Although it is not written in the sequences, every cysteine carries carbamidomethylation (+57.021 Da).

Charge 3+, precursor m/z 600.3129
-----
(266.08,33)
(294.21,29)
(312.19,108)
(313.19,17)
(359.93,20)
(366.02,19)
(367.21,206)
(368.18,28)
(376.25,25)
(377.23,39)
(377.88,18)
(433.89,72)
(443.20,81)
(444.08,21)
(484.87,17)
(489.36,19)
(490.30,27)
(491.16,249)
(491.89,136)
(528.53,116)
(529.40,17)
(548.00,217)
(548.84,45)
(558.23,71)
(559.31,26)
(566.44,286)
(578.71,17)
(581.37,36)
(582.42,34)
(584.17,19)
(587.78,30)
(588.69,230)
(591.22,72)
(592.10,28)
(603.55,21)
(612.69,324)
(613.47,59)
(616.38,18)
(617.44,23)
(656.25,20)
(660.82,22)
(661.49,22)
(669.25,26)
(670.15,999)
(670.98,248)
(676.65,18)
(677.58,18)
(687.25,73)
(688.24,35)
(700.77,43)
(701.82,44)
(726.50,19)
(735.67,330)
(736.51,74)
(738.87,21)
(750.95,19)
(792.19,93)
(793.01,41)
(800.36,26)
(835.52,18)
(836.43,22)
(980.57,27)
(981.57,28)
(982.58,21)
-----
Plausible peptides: {"ESLMDEIDIHELKAR": "99%"}
Modified residues: none; Formula: C76H127N21O27S; Theoretical neutral mass: 1797.8931 Da; Matched intensity: 56%; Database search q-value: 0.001; Neutral mass: 1797.917 Da; Order not fixed by the main ion series: E1-S2, I9-R15
Interpreted peaks:
670.15  y11++
735.67  y12++
612.69  y10++
491.16  y8++
548.00  y9++
528.53  y13+++
312.19  b3-H2O
792.19  y13++
443.20  b4-H2O
687.25  b6-H2O
433.89  y7++
558.23  b5-H2O
688.24  b6-H2O isotope
981.57  y8
800.36  b7-H2O
559.31  b5-H2O isotope
444.08  b4-H2O isotope
982.58  y8 isotope

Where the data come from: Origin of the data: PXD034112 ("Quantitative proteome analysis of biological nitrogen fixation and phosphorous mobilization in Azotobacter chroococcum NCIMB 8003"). Experimental condition: organism: Azotobacter chroococcum; strain: NCIMB 8003; material: cells. Proteolysis: trypsin. Spectra were acquired by CID fragmentation; the instrument was Orbitrap Fusion. Fragment tolerance: 0.5 m/z.